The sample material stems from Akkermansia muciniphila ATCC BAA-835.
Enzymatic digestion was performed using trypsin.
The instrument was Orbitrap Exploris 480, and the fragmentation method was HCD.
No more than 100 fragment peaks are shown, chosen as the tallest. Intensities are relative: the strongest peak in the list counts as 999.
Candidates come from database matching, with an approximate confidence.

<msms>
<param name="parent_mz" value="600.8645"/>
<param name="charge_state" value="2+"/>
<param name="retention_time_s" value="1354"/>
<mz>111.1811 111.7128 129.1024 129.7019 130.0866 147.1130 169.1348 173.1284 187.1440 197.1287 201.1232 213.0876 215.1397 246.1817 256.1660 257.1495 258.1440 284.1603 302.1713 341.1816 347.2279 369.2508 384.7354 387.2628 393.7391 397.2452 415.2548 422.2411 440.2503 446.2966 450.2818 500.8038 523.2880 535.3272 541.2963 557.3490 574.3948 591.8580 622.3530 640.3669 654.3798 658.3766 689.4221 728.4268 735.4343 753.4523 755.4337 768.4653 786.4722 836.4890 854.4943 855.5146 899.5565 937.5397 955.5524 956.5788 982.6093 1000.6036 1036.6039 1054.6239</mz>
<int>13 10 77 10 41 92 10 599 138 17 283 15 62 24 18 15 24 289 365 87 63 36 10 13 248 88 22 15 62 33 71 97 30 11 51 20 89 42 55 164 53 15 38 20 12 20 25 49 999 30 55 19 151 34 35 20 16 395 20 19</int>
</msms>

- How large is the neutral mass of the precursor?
  Computed: 1199.714 Da. Method: (m/z − 1.00728) × 2.

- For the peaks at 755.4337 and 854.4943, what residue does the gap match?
  They sit 99.0606 apart, and that matches valine (V) (residue mass 99.0684).

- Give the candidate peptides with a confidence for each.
  * SITLPDKVTVK (prob. 99%)

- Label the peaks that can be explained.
  y(1) 147.1130; y(2) 246.1817; y(3) 347.2279; y(4) 446.2966; y(5) 574.3948; y(6) 689.4221; y(7) 786.4722; y(7)(2+) 393.7391; y(8) 899.5565; y(8)(2+) 450.2818; y(9) 1000.6036; y(9)(2+) 500.8038; y(10)(2+) 557.3490; b(2) 201.1232; b(3) 302.1713; b(4) 415.2548; b(7) 755.4337; b(8) 854.4943; b(9) 955.5524; b(10) 1054.6239; y(1)-H2O 129.1024; y(1)-NH3 130.0866; y(7)-H2O 768.4653; y(7)-H2O(2+) 384.7354; b(3)-H2O 284.1603; b(4)-H2O 397.2452; b(8)-H2O 836.4890; b(9)-H2O 937.5397; b(10)-H2O 1036.6039; a(2) 173.1284; a(4) 387.2628; p-H2O(2+) 591.8580; internal-IT-CO 187.1440; internal-IT-H2O 197.1287; internal-PD 213.0876; internal-IT 215.1397; internal-PDK 341.1816; internal-PDKV 440.2503; internal-PDKVT 541.2963; internal-PDKVTV 640.3669